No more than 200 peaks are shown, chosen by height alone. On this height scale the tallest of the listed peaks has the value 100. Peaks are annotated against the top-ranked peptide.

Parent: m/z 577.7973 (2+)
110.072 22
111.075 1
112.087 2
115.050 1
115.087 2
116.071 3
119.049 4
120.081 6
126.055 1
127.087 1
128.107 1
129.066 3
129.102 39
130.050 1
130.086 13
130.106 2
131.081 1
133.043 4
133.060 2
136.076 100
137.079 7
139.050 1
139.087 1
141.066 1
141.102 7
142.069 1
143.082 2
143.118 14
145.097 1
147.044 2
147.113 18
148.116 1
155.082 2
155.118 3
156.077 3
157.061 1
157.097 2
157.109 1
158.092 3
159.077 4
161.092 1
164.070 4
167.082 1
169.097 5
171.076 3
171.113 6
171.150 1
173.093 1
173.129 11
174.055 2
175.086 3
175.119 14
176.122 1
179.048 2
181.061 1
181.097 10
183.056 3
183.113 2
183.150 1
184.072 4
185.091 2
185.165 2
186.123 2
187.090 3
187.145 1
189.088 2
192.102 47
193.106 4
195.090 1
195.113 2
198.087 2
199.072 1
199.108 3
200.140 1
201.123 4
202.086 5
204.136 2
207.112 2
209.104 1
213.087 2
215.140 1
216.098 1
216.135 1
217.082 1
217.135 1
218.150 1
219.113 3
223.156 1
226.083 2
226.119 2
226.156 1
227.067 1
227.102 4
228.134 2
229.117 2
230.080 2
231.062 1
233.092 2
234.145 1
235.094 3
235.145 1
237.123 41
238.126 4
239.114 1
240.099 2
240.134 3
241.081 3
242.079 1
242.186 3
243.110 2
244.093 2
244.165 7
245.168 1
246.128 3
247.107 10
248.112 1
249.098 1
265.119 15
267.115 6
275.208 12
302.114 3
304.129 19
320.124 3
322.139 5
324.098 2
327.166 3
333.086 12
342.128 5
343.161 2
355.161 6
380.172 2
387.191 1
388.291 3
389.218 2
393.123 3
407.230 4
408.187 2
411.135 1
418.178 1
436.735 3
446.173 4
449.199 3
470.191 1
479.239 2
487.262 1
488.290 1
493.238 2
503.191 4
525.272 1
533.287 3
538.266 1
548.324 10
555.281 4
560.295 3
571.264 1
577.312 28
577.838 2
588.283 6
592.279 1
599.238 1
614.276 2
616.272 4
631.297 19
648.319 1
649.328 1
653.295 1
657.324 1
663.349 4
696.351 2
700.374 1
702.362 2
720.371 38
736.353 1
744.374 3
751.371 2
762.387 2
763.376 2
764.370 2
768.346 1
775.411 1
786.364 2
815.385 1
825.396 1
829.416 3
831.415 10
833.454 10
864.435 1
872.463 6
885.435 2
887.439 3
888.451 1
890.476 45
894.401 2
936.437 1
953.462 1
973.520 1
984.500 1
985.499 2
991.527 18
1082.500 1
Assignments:
- 147.113: y1 +K
- 275.208: y2 +K
- 388.291: y3 +I
- 548.324: y4 +C[Carbamidomethyl]
- 663.349: y5 +D
- 720.371: y6 +G
- 833.454: y7 +I
- 890.476: y8 +G
- 991.527: y9 +T
- 265.119: b2 +YT
- 322.139: b3 +G
- 129.102: y1-18
- 130.086: y1-17
- 702.362: y6-18
- 872.463: y8-18
- 436.735: y8-18^2
- 973.520: y9-18
- 487.262: y9-18^2
- 247.107: b2-18
- 304.129: b3-18
- 237.123: a2
- 131.081: internal TG-28
- 141.066: internal TG-18
- 143.118: internal GI-28
- 159.077: internal TG
- 171.113: internal GI
- 228.134: internal GIG
- 242.186: internal IK
- 333.086: internal GDC[Carbamidomethyl]
- 343.161: internal GIGD
- 446.173: internal IGDC[Carbamidomethyl]
- 133.043: immonium C(cam)
- 136.076: immonium Y
- 130.106: y1-18 isotope
- 137.079: immonium Y isotope
- 148.116: y1 isotope
- 238.126: a2 isotope
- 248.112: b2-18 isotope
Top hit: YTGIGDC[Carbamidomethyl]IKK
Confidence: 0.99
Theoretical neutral mass: 1153.5801 Da; Mass error: -0.1 ppm; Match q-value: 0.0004; Protein's organism: Spodoptera frugiperda; Precursor neutral mass: 1153.580 Da; Order not fixed by the main ion series: none

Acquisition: Species listed for the study: Spodoptera frugiperda and Trichoplusia ni. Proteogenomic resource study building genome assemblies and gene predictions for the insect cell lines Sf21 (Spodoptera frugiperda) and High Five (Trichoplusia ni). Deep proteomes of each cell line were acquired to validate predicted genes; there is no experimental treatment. Sample conditions: strain: Sf21; material: cells; extract: tryptic peptides, high pH reversed-phase prefractionated; method: MaxQuant Andromeda peak list, HCD FTMS. Digestion protease: trypsin. Charge deconvolution was applied to those fragments whose charge was readable.